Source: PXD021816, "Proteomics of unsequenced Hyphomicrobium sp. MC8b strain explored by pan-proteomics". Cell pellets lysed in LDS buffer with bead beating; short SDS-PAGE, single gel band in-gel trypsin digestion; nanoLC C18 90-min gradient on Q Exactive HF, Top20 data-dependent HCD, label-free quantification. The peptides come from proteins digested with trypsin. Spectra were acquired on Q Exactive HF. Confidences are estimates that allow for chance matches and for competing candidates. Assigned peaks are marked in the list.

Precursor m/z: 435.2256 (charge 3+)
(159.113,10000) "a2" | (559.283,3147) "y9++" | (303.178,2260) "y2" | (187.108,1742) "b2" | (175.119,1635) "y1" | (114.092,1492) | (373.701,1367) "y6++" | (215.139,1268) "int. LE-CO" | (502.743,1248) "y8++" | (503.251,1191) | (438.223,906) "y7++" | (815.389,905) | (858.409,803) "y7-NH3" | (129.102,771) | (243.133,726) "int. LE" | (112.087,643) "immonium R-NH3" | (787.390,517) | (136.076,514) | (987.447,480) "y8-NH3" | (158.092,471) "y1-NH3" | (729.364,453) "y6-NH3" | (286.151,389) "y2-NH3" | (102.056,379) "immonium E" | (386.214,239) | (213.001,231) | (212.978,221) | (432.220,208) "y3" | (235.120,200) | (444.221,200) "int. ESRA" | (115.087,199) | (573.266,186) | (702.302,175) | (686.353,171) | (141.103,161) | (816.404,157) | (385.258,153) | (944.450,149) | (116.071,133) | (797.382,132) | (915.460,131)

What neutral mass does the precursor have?
It comes to 1302.655 Da, via (m/z − 1.00728) × 3.

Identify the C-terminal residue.
Arginine, i.e. R.

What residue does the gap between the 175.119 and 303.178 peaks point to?
Gap of 128.059 observed, consistent with residue mass 128.059 for glutamine (Q).

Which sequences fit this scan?
SVLEESRAEQR (almost certain)

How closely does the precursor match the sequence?
The theoretical m/z is 435.2249, which gives an error of +1.7 ppm.

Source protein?
30S ribosomal protein S1 (SAMN04488557_0384, A0A1I7MV01, Hyphomicrobium facile), residues 184 to 194; number of other genes with the same peptide: 1.

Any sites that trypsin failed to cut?
1, namely after R7.